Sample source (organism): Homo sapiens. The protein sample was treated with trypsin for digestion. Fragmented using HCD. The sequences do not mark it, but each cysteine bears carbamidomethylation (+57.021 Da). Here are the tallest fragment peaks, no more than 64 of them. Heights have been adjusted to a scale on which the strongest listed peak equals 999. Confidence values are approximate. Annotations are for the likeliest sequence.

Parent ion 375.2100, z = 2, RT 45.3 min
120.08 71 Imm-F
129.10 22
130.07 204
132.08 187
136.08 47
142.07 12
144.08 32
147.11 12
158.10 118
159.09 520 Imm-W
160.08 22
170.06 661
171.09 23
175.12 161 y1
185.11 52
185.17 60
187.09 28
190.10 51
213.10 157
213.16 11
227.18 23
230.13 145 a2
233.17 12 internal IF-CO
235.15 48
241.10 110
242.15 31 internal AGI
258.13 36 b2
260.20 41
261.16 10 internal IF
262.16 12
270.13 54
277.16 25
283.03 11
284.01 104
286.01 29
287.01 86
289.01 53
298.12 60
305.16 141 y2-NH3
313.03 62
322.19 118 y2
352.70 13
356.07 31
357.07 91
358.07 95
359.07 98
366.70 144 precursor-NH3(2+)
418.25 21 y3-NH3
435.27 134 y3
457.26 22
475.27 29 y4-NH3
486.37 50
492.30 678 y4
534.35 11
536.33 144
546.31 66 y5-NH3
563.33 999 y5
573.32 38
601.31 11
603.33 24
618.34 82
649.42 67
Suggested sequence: WAGIFR - high
Modifications: none; Formula: C37H52N10O7; Theoretical neutral mass: 748.4020 Da; Precursor error: +4.5 ppm; Share of listed intensity explained: 51%; Bonds covered: 5 of 5; Species: Homo sapiens